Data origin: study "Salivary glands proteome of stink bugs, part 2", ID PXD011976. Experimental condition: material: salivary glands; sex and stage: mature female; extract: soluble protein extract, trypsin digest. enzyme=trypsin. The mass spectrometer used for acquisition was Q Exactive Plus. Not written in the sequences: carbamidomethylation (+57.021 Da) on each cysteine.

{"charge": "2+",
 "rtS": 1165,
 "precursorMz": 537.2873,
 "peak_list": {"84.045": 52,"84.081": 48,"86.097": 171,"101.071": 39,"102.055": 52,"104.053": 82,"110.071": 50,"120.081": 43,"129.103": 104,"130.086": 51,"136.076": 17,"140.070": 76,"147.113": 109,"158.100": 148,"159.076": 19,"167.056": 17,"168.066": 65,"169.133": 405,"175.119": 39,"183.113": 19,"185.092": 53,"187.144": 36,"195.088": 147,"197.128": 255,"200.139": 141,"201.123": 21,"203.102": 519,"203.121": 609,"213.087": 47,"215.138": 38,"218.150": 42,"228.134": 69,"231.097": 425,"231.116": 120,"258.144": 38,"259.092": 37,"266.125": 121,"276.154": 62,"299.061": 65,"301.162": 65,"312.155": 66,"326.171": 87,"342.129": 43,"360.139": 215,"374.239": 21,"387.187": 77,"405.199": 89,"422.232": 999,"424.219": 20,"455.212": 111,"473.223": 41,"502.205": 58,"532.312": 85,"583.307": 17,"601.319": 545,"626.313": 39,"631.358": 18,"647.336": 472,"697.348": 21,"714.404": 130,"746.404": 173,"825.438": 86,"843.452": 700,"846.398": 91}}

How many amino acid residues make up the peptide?
A total of 11 residues.

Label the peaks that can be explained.
y1	147.113
y2	218.150
y4	374.239
y6	532.312
y7	647.336
y8	746.404
y9	843.452
y9²⁺	422.232
b2	231.116
y1-H2O	129.103
y1-NH3	130.086
y2-H2O	200.139
y2-NH3	201.123
y6-NH3²⁺	258.144
y9-H2O	825.438
a2	203.121
internal GT	159.076
internal VP-CO	169.133
internal VP	197.128
internal GVA	228.134
internal PVD	312.155
Imm-K-NH3	84.081
Imm-M	104.053

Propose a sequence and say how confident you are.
{"MVPVDGTGVAK": "high"}
Further peaks fit a co-eluting peptide: TEELPVEEK/2 at m/z 537.27, with b2 231.097, y2 276.154, b3 360.139, y3 405.199, b4 473.223, y5 601.319, y6 714.404